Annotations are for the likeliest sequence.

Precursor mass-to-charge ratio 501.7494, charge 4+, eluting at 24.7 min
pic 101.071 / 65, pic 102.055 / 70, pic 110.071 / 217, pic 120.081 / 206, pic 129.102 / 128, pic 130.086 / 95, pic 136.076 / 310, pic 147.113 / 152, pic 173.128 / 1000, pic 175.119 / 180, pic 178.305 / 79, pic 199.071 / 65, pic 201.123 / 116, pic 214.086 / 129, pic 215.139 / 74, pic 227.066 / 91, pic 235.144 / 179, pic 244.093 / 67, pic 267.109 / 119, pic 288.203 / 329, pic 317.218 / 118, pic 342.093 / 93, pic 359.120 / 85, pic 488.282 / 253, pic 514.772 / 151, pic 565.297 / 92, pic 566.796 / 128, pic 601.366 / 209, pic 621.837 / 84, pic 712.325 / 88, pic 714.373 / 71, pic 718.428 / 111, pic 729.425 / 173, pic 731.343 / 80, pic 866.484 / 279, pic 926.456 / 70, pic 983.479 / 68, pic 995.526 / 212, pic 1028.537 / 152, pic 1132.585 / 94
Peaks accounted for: 175.119 [y1 +R]; 288.203 [y2 +L]; 488.282 [y4 +AE]; 601.366 [y5 +I]; 729.425 [y6 +Q]; 866.484 [y7 +H]; 995.526 [y8 +E]; 1132.585 [y9 +H]; 566.796 [y9++]; 201.123 [b2 +SL]; 714.373 [y12-NH3++]; 173.128 [a2]; 244.093 [internal DQ]; 267.109 [internal HE]; 359.120 [internal DDQ]; 101.071 [imm. Q]; 102.055 [imm. E]; 110.071 [imm. H]
Leading candidate: SLEDDQALHEHQIAELR (99%)
Monoisotopic mass: 2002.9708 Da; Explained intensity: 58%; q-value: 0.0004; From protein: Myosin motor domain-containing protein (O3P69_018921, A0AAW0SHC1); Location: 842-858; Taxon: Scylla paramamosain

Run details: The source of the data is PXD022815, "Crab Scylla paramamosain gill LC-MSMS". The sample was prepared from Scylla paramamosain. The peptides come from proteins digested with trypsin. Spectra were acquired by HCD fragmentation; the instrument was Orbitrap Fusion Lumos.